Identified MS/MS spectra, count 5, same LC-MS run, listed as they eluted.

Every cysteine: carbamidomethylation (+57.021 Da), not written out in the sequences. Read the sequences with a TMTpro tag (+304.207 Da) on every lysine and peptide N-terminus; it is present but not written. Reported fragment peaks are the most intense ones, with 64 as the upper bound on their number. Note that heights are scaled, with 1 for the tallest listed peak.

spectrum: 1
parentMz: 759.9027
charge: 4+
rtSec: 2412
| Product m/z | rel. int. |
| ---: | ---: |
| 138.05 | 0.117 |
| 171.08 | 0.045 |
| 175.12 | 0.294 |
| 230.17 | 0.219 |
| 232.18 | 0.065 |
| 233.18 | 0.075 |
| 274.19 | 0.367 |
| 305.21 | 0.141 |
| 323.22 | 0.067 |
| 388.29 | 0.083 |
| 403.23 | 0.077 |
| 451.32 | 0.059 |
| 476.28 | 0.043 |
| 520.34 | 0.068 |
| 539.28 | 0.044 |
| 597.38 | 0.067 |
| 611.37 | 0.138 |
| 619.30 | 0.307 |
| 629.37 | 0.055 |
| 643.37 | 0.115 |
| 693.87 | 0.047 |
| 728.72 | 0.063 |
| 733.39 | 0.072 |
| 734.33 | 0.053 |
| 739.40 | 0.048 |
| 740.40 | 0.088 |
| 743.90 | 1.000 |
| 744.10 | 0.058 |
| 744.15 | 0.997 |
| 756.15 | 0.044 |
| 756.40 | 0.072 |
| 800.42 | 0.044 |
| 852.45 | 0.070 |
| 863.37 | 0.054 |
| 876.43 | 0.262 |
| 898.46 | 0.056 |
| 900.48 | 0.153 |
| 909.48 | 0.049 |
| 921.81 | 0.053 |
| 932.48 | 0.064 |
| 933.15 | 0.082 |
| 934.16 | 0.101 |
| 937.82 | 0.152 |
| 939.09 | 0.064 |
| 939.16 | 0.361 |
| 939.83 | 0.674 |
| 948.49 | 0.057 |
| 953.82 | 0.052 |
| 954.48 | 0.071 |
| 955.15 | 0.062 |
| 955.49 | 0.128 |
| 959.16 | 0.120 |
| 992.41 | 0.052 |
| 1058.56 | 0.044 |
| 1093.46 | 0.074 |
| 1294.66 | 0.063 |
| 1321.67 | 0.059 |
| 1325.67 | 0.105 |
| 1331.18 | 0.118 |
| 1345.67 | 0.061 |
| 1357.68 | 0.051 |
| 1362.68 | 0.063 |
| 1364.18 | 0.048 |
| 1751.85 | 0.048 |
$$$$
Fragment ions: 175.12 -> y1 | 274.19 -> y2 | 403.23 -> y3 | 619.30 -> y5 | 734.33 -> y6 | 863.37 -> y7 | 992.41 -> y8 | 1093.46 -> y9 | 1751.85 -> y12 | 876.43 -> y12++ | 728.72 -> y13+++ | 800.42 -> y15+++ | 539.28 -> b2 | 643.37 -> b6++ | 921.81 -> b16+++ | 743.90 -> prec-CH4SO++++ | 305.21 -> whole tag | 744.15 -> prec-CH4SO++++ isotope
Best hit: SM[+15.9949]VNTKPEKTEEDSEEVR
Chance of being right: 99%
Next best: none
Theoretical neutral mass: 3035.5903 Da
Taxon: Homo sapiens
Observed mass: 3035.582 Da

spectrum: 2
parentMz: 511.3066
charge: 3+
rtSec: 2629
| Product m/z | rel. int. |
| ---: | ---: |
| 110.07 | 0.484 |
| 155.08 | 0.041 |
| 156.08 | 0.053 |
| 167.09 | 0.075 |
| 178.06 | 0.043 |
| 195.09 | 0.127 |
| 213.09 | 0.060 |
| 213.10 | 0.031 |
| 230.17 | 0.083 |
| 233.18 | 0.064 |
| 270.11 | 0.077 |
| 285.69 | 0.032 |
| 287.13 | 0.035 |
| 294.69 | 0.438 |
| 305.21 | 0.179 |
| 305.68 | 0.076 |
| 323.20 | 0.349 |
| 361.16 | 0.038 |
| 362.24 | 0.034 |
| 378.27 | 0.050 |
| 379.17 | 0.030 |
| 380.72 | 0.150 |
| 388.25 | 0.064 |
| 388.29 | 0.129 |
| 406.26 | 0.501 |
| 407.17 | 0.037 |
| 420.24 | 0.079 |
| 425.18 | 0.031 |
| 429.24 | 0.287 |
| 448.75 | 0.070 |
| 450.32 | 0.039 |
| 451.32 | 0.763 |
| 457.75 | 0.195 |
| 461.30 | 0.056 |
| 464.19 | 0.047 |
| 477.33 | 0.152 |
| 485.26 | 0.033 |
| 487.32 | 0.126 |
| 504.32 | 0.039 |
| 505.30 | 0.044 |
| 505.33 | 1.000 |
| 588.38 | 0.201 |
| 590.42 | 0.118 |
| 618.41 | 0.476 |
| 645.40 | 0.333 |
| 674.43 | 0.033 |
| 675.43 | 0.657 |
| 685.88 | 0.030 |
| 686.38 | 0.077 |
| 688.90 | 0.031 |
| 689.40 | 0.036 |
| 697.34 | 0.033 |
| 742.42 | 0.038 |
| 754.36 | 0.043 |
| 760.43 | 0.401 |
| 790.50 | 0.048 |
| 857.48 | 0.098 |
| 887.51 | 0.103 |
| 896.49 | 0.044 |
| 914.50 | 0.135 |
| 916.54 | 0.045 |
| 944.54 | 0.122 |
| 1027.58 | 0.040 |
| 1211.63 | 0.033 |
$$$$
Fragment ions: 451.32 -> y1 | 588.38 -> y2 | 294.69 -> y2++ | 645.40 -> y3 | 323.20 -> y3++ | 760.43 -> y4 | 380.72 -> y4++ | 857.48 -> y5 | 429.24 -> y5++ | 914.50 -> y6 | 457.75 -> y6++ | 1027.58 -> y7 | 406.26 -> b1 | 505.33 -> b2 | 618.41 -> b3 | 675.43 -> b4 | 887.51 -> b6 | 944.54 -> b7 | 742.42 -> y4-H2O | 420.24 -> y5-H2O++ | 896.49 -> y6-H2O | 448.75 -> y6-H2O++ | 487.32 -> b2-H2O | 378.27 -> a1 | 477.33 -> a2 | 590.42 -> a3 | 916.54 -> a7 | 505.30 -> prec-H2O+++ | 155.08 -> GP internal | 167.09 -> GH-CO internal | 195.09 -> GH internal | 213.09 -> PD internal | 270.11 -> GPD internal | 407.17 -> PDGH internal | 110.07 -> H immonium | 305.21 -> whole tag
Best hit: TVIGPDGHK
Chance of being right: 99%
Next best: none
Theoretical neutral mass: 1530.9015 Da
Taxon: Homo sapiens
Observed mass: 1530.898 Da

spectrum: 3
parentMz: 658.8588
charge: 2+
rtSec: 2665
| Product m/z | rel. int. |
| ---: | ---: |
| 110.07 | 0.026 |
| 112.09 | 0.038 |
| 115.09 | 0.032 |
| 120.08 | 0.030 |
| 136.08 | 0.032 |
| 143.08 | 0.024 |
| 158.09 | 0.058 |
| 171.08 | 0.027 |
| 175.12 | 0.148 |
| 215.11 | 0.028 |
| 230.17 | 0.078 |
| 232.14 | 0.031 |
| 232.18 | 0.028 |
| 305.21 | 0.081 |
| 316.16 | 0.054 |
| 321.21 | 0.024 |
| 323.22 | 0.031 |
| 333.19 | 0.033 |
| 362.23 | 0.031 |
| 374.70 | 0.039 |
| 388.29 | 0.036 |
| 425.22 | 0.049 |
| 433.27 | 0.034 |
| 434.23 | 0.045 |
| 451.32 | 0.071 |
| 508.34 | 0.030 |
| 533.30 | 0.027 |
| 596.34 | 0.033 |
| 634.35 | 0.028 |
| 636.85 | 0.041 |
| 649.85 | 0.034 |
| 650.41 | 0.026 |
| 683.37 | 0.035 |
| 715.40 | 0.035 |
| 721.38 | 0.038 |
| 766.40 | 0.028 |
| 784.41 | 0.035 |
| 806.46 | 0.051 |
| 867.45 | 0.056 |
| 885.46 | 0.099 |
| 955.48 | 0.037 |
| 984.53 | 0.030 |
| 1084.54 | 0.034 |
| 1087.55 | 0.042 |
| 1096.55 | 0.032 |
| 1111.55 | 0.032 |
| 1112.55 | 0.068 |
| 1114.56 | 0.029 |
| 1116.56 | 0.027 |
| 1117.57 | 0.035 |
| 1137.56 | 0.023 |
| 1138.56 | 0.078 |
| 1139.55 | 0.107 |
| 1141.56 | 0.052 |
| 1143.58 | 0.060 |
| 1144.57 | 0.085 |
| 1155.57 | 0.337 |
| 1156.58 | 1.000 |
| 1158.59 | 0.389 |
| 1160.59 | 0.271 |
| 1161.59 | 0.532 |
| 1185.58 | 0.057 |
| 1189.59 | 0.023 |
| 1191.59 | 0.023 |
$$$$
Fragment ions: 175.12 -> y1 | 232.14 -> y2 | 333.19 -> y3 | 533.30 -> y5 | 634.35 -> y6 | 721.38 -> y7 | 955.48 -> y9 | 362.23 -> b1 | 596.34 -> b3 | 683.37 -> b4 | 784.41 -> b5 | 885.46 -> b6 | 984.53 -> b7 | 158.09 -> y1-NH3 | 215.11 -> y2-NH3 | 316.16 -> y3-NH3 | 766.40 -> b5-H2O | 867.45 -> b6-H2O | 649.85 -> prec-H2O++ | 112.09 -> R-NH3 immonium | 120.08 -> F immonium | 305.21 -> whole tag
Best hit: GSFSTTVTGR
Chance of being right: 99%
Next best: none
Theoretical neutral mass: 1315.7057 Da
Taxon: Homo sapiens
Observed mass: 1315.703 Da

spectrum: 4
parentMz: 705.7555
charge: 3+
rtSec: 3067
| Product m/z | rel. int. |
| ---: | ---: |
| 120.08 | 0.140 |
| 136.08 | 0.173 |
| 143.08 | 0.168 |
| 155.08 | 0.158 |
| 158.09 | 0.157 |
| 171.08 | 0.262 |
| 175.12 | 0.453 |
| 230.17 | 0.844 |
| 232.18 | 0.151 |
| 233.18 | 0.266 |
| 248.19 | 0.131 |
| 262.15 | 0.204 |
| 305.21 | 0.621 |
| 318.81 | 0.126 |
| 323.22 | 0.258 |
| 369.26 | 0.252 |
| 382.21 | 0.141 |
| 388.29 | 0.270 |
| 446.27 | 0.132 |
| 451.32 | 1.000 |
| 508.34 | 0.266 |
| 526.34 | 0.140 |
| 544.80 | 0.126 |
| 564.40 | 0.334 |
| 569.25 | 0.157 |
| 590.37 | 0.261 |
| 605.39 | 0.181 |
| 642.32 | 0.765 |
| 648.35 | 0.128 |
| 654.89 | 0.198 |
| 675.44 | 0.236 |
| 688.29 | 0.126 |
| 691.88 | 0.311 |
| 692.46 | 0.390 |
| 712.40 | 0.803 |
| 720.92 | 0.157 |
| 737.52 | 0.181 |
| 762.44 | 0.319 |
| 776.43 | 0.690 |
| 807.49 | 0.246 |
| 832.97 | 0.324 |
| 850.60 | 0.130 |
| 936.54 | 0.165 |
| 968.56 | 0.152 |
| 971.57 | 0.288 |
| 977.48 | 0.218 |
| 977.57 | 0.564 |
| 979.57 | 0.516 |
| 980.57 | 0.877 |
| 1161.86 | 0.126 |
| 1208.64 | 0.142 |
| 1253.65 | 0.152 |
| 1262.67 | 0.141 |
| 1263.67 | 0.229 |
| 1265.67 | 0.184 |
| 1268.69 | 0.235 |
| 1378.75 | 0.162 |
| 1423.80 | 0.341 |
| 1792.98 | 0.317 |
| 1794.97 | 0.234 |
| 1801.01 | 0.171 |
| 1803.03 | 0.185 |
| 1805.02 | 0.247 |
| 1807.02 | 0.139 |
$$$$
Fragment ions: 451.32 -> y1 | 564.40 -> y2 | 692.46 -> y3 | 807.49 -> y4 | 936.54 -> y5 | 1208.64 -> y8 | 1265.67 -> y9 | 1378.75 -> y10 | 737.52 -> b1 | 369.26 -> b1++ | 850.60 -> b2 | 526.34 -> b5++ | 590.37 -> b6++ | 654.89 -> b7++ | 1423.80 -> b8 | 712.40 -> b8++ | 776.43 -> b9++ | 832.97 -> b10++ | 675.44 -> y3-NH3 | 305.21 -> whole tag
Best hit: KLGGSQEDQIK
Chance of being right: 99%
Next best: none
Theoretical neutral mass: 2114.2517 Da
Taxon: Homo sapiens
Observed mass: 2114.245 Da

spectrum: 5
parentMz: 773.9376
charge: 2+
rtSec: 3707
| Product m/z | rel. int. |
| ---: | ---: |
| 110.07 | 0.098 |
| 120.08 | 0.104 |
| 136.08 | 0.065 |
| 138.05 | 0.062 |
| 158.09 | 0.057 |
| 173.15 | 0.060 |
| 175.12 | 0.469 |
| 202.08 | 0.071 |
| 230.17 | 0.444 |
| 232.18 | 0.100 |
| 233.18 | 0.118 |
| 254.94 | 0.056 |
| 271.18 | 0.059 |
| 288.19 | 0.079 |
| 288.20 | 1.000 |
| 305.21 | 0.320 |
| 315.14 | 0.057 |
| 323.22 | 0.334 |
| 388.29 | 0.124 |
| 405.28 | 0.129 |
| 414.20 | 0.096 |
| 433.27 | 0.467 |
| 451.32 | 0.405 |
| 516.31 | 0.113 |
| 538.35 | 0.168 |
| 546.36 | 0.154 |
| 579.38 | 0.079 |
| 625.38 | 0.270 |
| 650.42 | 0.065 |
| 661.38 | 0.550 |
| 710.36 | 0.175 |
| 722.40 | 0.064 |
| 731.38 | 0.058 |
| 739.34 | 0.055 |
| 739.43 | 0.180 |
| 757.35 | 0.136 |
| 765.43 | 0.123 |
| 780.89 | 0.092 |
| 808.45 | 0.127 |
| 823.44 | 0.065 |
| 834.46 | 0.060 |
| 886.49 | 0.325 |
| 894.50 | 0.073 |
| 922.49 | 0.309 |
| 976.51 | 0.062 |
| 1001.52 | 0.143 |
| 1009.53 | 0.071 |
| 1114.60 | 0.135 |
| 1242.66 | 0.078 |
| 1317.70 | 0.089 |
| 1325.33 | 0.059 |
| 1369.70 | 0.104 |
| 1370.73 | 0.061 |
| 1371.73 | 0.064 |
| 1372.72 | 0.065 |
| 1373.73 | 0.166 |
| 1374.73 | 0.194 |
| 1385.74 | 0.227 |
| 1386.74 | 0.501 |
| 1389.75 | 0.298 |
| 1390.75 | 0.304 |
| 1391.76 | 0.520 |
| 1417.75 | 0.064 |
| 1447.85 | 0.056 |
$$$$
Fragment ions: 451.32 -> y1 | 538.35 -> y2 | 625.38 -> y3 | 739.43 -> y4 | 886.49 -> y5 | 1001.52 -> y6 | 1114.60 -> y7 | 433.27 -> b1 | 546.36 -> b2 | 661.38 -> b3 | 808.45 -> b4 | 922.49 -> b5 | 1009.53 -> b6 | 722.40 -> y4-NH3 | 405.28 -> a1 | 894.50 -> a5 | 765.43 -> prec-NH3++ | 120.08 -> F immonium | 305.21 -> whole tag
Best hit: QLDFNSSK
Chance of being right: 99%
Next best: none
Theoretical neutral mass: 1545.8648 Da
Taxon: Homo sapiens
Observed mass: 1545.861 Da

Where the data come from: Sample: Homo sapiens. Protein digestion was performed with trypsin. Recorded with HCD fragmentation (instrument: Orbitrap Exploris 480).